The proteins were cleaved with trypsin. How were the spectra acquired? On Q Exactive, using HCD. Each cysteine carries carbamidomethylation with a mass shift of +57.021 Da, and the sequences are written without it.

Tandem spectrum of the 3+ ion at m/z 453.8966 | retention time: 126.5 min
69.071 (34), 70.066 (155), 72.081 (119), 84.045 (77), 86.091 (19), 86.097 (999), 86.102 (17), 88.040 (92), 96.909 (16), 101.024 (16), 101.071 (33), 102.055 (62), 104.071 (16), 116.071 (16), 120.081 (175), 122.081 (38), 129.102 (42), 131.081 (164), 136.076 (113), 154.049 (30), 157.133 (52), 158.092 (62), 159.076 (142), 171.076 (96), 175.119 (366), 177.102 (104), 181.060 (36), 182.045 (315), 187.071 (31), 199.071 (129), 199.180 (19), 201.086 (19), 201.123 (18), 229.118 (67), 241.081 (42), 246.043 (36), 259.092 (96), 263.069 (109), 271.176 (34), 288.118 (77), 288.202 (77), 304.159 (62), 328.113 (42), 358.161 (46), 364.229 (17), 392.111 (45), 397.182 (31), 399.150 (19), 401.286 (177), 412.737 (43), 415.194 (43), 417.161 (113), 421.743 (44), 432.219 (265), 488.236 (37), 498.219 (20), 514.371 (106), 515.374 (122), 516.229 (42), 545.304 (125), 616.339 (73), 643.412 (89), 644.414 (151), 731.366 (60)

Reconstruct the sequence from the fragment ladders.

Converting the precursor at m/z 453.8966 (3+) to neutral mass gives 1358.668 Da.

Reading the y ions from the C-terminus, with water plus a proton (19.018) as the start:
y1 175.119: +156.101 = R
y2 304.159: +129.040 = E
y3 432.219: +128.060 = Q
y4 545.304: +113.085 = L/I
y5 616.339: +71.035 = A
y6 731.366: +115.027 = D
Intact peptide (MH+) less the final y ion: 628.31 = an unassigned stretch

b ions: N-terminus first, starting mass one proton (1.007):
b2 159.076: +158.069 = a mass that would fit A + S, or G + T
b3 288.118: +129.042 = E
b4 417.161: +129.043 = E
b5 516.229: +99.068 = V

The complement of y 731.366 lies 113.09 from b 516.229: L/I

That gives <158.069>EEVLDALQER; these steps do not settle the rest. Leu and Ile weigh the same, so both are written L.

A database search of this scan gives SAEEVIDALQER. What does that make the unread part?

SA accounts for the 158.069 gap (calc. 158.069).
Calculated mass 1358.668 Da; observed 1358.668 Da.

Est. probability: 99%
Interpreted peaks:
y1 175.119
y2 304.159
y3 432.219
y4 545.304
y5 616.339
y6 731.366
b2 159.076
b3 288.118
b4 417.161
b5 516.229
y1-NH3 158.092
y3-NH3 415.194
b4-H2O 399.150
b5-H2O 498.219
a2 131.081
a5 488.236
int(DA) 187.071
int(AE) 201.086
int(EV-CO) 201.123
int(EV) 229.118
int(EE-H2O) 241.081
int(EE) 259.092
int(EEV) 358.161
imm. V 72.081
imm. E-H2O 84.045
imm. L/I 86.097
imm. D 88.040
imm. Q 101.071
imm. E 102.055
Probable co-eluting peptide: DM(+15.99)EIILR, charge 2, m/z 453.24; its peaks: b2 263.069, y2 288.202, b3 392.111, y3 401.286, y4 514.371, y5 643.412